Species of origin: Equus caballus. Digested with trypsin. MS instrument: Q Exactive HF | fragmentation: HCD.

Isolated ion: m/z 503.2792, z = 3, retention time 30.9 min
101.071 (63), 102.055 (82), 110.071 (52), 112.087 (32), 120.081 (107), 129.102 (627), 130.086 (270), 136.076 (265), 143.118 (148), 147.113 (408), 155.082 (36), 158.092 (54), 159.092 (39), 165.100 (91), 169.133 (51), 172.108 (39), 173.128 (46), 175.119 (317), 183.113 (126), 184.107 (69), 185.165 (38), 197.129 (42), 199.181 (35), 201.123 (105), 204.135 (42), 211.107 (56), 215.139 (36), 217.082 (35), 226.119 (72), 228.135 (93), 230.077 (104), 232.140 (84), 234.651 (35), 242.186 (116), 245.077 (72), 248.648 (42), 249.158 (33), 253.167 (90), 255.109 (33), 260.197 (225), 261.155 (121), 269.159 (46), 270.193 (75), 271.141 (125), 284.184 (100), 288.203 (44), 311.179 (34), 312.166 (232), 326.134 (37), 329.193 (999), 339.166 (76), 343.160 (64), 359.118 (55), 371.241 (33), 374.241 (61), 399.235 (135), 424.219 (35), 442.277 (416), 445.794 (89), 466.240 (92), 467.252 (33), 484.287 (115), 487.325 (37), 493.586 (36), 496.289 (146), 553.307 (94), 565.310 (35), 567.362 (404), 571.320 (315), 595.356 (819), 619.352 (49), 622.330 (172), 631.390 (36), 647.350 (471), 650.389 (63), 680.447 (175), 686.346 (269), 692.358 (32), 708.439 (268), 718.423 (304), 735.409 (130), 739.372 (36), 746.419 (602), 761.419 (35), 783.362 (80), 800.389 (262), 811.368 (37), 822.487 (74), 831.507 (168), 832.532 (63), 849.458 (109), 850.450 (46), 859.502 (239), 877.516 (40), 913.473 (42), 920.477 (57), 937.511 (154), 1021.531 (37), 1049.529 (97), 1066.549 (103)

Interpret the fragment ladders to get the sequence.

Precursor record: m/z 503.2792 | charge 3+ | neutral mass 1506.816 Da.

Start at 19.018 (water plus a proton) and follow the y series from the C-terminus:
y1 175.119: +156.101 = R
y2 232.140: +57.021 = G
y3 329.193: +97.053 = P
y4 442.277: +113.084 = L/I
y5 571.320: +129.043 = E
y6 686.346: +115.026 = D
y7 800.389: +114.043 = N
y8 913.473: +113.084 = L/I
Remainder from the last y ion to MH+: 594.35 = a gap that this step does not resolve

Beginning at a proton (1.007), read the b ions from the N-terminus:
b2 270.193: +269.186 = maybe L/I + R; order not shown
b3 399.235: +129.042 = E
b4 496.289: +97.054 = P
b5 595.356: +99.067 = V
b6 708.439: +113.083 = L/I
b7 822.487: +114.048 = N
b8 937.511: +115.024 = D
b9 1066.549: +129.038 = E

What the steps support is [269.186 Da]EPVLNDELPGR; they leave the rest open. Read L as L or I.

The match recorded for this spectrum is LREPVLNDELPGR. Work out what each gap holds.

- LR: calculated 269.185, observed 269.186
Peptide mass: 1506.815 Da (calculated).

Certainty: 0.99
Peak labels:
102.055	immonium E
112.087	immonium R-NH3
158.092	y1-NH3
165.100	y3(2+)
175.119	y1
232.140	y2
248.648	b4(2+)
253.167	b2-NH3
270.193	b2
312.166	y3-NH3
329.193	y3
343.160	int. LND
359.118	int. NDE
371.241	a3
399.235	b3
442.277	y4
496.289	b4
553.307	y5-H2O
567.362	a5
571.320	y5
595.356	b5
680.447	a6
686.346	y6
708.439	b6
783.362	y7-NH3
800.389	y7
822.487	b7
913.473	y8
920.477	b8-NH3
937.511	b8
1049.529	b9-NH3
1066.549	b9